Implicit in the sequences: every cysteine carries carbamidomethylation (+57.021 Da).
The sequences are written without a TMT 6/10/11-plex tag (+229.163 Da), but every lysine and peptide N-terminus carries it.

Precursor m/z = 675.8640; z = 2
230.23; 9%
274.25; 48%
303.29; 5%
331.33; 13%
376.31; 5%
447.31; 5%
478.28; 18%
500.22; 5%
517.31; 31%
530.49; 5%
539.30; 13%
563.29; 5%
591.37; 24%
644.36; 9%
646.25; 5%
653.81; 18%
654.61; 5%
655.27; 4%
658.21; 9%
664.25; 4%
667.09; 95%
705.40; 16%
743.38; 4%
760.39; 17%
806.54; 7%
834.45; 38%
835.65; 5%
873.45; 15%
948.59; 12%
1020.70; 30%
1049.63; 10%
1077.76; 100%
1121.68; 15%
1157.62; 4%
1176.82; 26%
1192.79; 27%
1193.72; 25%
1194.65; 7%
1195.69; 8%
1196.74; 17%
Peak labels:
y2	274.25
y4	517.31
y5	646.25
y6	760.39
y7	873.45
y8	1020.70
b1	331.33
b2	478.28
b3	591.37
b4	705.40
b5	834.45
b6	948.59
b7	1077.76
y4-NH3	500.22
y6-NH3	743.38
a1	303.29
a3	563.29
a5	806.54
parent-H2O^2	667.09
b5+i	835.65
Top hit: TFINENEVR
Reliability: 0.99
Modified residues: only the fixed ones; Explained intensity: 69%; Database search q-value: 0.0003; Protein match: Metal transporter cnnm-1 (PAPYR_5987, A0ABQ8UGC5); Position in protein: 246-254; Organism: Paratrimastix pyriformis; Observed mass: 1349.713 Da; Order taken from the database: V8-R9

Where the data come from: Biological source: Paratrimastix pyriformis. Sample conditions: material: cells; tmt channels: differential centrifugation subcellular fractions (LOPIT). Proteolytic enzyme: trypsin. The instrument was Orbitrap Fusion, and the fragmentation method was CID. Fragment masses are of low resolution, good to about 0.5 m/z.